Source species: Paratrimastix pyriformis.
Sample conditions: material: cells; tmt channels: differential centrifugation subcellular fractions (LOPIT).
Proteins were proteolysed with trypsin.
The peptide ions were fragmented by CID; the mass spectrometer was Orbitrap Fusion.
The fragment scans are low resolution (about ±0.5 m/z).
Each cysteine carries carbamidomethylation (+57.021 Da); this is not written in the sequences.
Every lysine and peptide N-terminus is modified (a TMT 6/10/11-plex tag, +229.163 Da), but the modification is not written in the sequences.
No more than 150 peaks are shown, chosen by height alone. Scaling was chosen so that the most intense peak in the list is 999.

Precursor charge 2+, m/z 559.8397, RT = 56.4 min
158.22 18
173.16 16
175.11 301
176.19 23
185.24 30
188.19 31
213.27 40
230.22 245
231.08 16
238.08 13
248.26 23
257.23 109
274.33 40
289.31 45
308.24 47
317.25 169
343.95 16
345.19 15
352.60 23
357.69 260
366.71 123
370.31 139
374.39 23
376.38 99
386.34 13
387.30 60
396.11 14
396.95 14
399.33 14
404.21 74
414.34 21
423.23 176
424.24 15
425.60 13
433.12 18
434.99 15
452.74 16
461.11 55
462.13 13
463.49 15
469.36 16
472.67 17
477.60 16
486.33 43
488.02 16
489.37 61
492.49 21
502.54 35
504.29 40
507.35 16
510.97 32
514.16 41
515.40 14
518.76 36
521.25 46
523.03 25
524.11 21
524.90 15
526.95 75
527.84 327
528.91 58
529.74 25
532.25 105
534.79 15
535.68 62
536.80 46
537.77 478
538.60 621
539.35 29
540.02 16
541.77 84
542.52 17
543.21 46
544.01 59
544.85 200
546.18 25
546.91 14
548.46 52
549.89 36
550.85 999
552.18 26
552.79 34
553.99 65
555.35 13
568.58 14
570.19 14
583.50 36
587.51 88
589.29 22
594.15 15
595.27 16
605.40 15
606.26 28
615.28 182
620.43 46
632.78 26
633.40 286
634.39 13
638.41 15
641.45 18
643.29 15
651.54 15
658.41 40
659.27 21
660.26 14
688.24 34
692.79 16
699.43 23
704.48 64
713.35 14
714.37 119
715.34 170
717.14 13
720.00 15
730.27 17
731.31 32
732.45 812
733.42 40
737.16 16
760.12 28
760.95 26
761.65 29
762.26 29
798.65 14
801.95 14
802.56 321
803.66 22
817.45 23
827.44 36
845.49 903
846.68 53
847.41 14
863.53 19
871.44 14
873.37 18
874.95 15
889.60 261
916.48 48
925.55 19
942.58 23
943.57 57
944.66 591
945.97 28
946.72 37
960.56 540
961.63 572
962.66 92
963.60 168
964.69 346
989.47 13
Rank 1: SSGATVLVR
Estimated confidence: 99%
Not ruled out: -
Calculated monoisotopic mass: 1117.6658 Da | Error: -0.9 ppm | Explained intensity: 45% | Backbone bonds with an ion: 8 of 8 | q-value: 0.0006 | Source protein: Right handed beta helix domain-containing protein (PAPYR_5098, A0ABQ8UM34) | Residues: 528-536 | Protein's organism: Paratrimastix pyriformis | Peptide ends: one end was not made by the enzyme
Peaks accounted for: 175.11 -> y1, 257.23 -> y2-NH3, 274.33 -> y2, 289.31 -> a1, 317.25 -> b1, 370.31 -> y3-NH3, 376.38 -> a2, 387.30 -> y3, 404.21 -> b2, 486.33 -> y4, 532.25 -> b4, 550.85 -> p-H2O(2+), 587.51 -> y5, 615.28 -> b5-H2O, 633.40 -> b5, 634.39 -> b5 iso1, 658.41 -> y6, 659.27 -> y6 iso1, 704.48 -> a6, 714.37 -> b6-H2O, 715.34 -> y7, 732.45 -> b6, 733.42 -> b6 iso1, 802.56 -> y8, 803.66 -> y8 iso1, 827.44 -> b7-H2O, 845.49 -> b7, 846.68 -> b7 iso1, 944.66 -> b8